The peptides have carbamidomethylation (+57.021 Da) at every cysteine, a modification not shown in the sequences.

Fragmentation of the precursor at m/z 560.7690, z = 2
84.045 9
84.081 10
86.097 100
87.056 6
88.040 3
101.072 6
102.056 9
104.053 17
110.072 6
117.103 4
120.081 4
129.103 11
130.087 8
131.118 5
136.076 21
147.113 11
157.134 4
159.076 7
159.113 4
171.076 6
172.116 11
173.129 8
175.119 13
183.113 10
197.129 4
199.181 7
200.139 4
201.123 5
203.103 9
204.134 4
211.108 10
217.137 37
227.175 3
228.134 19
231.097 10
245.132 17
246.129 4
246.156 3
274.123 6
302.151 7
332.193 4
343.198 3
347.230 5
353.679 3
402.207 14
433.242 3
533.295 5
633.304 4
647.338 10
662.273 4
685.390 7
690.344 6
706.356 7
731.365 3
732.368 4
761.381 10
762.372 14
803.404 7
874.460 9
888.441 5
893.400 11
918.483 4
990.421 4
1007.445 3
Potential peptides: {"LNMDNGESLK": 0.99}
PTMs: none | Intensity explained: 45% | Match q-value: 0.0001 | Precursor neutral mass: 1119.523 Da
Matched peaks: 147.11 (y1), 347.23 (y3), 533.30 (y5), 647.34 (y6), 762.37 (y7), 893.40 (y8), 1007.45 (y9), 228.13 (b2), 129.10 (y1-H2O), 130.09 (y1-NH3), 990.42 (y9-NH3), 211.11 (b2-NH3), 200.14 (a2), 84.05 (Imm-E-H2O), 84.08 (Imm-K-NH3), 86.10 (Imm-L/I), 87.06 (Imm-N), 88.04 (Imm-D), 102.06 (Imm-E), 104.05 (Imm-M)

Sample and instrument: The peptides result from digestion with trypsin. Fragmentation = HCD.